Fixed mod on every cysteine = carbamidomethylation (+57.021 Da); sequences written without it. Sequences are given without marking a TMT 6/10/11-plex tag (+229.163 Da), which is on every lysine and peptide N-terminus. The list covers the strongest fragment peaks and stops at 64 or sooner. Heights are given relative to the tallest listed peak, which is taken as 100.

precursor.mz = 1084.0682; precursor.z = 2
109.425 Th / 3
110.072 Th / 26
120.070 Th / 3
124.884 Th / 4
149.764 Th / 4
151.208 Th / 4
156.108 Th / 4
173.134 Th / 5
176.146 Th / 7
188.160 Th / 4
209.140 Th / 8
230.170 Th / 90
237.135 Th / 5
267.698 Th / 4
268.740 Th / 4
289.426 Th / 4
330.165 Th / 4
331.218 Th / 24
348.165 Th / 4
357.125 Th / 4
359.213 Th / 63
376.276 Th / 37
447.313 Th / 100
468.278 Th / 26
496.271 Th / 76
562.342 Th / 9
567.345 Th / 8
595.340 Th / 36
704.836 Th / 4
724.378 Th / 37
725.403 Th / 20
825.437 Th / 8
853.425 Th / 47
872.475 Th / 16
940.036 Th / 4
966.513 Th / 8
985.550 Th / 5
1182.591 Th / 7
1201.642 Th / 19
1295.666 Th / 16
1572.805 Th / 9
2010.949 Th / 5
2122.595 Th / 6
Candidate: EHVEEISELFYDAK (0.99)
Modified residues: only the fixed ones
Theoretical neutral mass: 2166.1250 Da
Precursor mass error: -1.5 ppm
Explained intensity: 89%
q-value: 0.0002
Residues the ladder does not order: S7-E8
Marked peaks: 110.072 is imm H | 209.140 is internal HV-CO | 230.170 is whole tag | 237.135 is internal HV | 330.165 is internal EIS | 331.218 is a1 | 359.213 is b1 | 376.276 is y1 | 447.313 is y2 | 468.278 is a2 | 496.271 is b2 | 562.342 is y3 | 567.345 is a3 | 595.340 is b3 | 724.378 is b4 | 725.403 is y4 | 853.425 is b5 | 872.475 is y5 | 966.513 is b6 | 985.550 is y6 | 1182.591 is b8 | 1201.642 is y8 | 1295.666 is b9 | 1572.805 is y11

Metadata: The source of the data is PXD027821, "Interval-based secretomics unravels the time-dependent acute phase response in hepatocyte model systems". Sample: Homo sapiens. Experimental condition: material: secretome (cell culture supernatant). Digestion of the proteins employed trypsin. Instrument | Q Exactive.